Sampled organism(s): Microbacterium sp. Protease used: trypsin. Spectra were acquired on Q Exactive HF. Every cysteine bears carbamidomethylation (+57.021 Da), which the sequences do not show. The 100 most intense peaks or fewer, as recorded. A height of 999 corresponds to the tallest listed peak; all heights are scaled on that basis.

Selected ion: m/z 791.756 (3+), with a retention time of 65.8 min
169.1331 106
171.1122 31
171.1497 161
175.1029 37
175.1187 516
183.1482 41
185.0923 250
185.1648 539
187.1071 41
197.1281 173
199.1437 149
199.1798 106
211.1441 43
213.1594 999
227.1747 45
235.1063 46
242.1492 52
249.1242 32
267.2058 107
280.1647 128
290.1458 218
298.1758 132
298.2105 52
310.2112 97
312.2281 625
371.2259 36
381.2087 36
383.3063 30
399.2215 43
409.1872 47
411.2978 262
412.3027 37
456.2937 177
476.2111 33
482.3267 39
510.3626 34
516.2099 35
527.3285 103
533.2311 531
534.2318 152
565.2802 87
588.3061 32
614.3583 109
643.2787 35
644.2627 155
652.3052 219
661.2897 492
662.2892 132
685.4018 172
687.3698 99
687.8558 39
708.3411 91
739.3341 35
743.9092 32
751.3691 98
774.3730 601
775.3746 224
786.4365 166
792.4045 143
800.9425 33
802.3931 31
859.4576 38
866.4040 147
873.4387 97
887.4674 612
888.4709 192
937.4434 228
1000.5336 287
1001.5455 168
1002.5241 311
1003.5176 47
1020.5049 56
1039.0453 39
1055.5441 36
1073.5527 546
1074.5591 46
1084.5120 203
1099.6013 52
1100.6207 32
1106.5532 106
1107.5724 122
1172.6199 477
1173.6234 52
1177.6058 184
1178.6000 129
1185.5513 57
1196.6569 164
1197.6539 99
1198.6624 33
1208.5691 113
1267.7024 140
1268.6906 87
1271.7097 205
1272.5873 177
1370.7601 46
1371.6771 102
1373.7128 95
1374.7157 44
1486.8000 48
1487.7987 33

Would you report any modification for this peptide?
No, none to report.

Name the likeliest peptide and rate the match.
SPLTHADRIDAPVLLLQGGEDR
Match confidence: 99%

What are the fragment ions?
[(887.4674, "y8"), (774.3730, "y7"), (533.2311, "y5"), (175.1187, "y1"), (661.2897, "y6"), (1000.5336, "y9"), (185.0923, "b2"), (775.3746, "y7 13C"), (290.1458, "y2"), (888.4709, "y8 13C"), (1177.6058, "b11"), (1001.5455, "y9 13C"), (1196.6569, "y11"), (644.2627, "y6-NH3"), (534.2318, "y5 13C"), (1267.7024, "y12"), (662.2892, "y6 13C"), (298.1758, "b3"), (1178.6000, "b11 13C"), (280.1647, "b3-H2O"), (1106.5532, "b10"), (1197.6539, "y11 13C"), (687.3698, "b13^2"), (310.2112, "int PVL"), (1373.7128, "b13"), (1099.6013, "y10"), (1486.8000, "b14"), (1374.7157, "b13 13C"), (399.2215, "b4"), (381.2087, "b4-H2O"), (371.2259, "a4"), (643.2787, "y6-H2O"), (516.2099, "y5-NH3"), (1487.7987, "b14 13C"), (1198.6624, "y11 13C2"), (476.2111, "y4"), (743.9092, "b14^2")]
Probable second peptide in the scan: VLVVVADTTASAPALR (2+, m/z 791.96): b2 213.1594, b3 312.2281, b4 411.2978, y4 456.2937, b5 510.3626, y5 527.3285, y6 614.3583, y7 685.4018, y10 1002.5241, y11 1073.5527, y12 1172.6199, y14 1370.7601